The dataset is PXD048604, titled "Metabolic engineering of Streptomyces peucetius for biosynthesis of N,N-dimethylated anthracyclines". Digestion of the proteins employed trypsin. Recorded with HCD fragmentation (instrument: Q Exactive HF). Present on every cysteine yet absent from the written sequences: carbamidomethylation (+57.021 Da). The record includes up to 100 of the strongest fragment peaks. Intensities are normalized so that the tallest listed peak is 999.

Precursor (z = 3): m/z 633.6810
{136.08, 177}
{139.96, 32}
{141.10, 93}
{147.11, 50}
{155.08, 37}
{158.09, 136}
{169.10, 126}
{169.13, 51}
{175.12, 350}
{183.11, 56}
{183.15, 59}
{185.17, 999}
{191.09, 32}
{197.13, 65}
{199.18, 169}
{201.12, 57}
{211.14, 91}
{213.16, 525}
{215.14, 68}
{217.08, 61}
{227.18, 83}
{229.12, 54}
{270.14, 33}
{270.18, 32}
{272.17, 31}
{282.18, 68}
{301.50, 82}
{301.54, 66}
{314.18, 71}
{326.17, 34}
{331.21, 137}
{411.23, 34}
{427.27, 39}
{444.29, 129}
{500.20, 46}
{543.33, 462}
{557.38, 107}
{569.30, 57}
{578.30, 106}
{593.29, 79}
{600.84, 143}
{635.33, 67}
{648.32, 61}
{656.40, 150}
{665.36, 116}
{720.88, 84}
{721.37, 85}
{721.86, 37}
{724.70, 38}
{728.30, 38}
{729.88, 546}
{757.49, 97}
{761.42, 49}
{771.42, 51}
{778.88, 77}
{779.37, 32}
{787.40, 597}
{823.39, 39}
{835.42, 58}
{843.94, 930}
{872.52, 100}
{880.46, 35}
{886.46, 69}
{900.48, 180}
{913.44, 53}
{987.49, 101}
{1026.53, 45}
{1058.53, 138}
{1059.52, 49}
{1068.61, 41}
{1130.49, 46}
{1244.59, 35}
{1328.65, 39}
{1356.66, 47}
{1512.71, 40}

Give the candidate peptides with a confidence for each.
VLLDEEDGRDTVLLGVR
Posterior probability: 0.99
Next best: none close

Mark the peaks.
{"y1-NH3": 158.09, "y1": 175.12, "TV-H2O internal": 183.11, "a2": 185.17, "LL-CO internal": 199.18, "TV internal": 201.12, "b2": 213.16, "DT internal": 217.08, "LL internal": 227.18, "LD internal": 229.12, "LGV internal": 270.18, "y3-NH3": 314.18, "y3": 331.21, "y4-NH3": 427.27, "y4": 444.29, "y10²⁺": 543.33, "y5": 557.38, "y11²⁺": 600.84, "y12²⁺": 665.36, "y13-H2O²⁺": 720.88, "y13-NH3²⁺": 721.37, "y13²⁺": 729.88, "y7": 757.49, "y14-NH3²⁺": 778.88, "y14²⁺": 787.40, "y15-NH3²⁺": 835.42, "y15²⁺": 843.94, "y8": 872.52, "y16²⁺": 900.48, "y10-NH3": 1068.61}

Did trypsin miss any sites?
1 found, after R9.

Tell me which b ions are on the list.
b2.

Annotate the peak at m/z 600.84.
m/z 600.84 is due to y11²⁺, that is, the last 11 residues (DGRDTVLLGVR), charge 2+.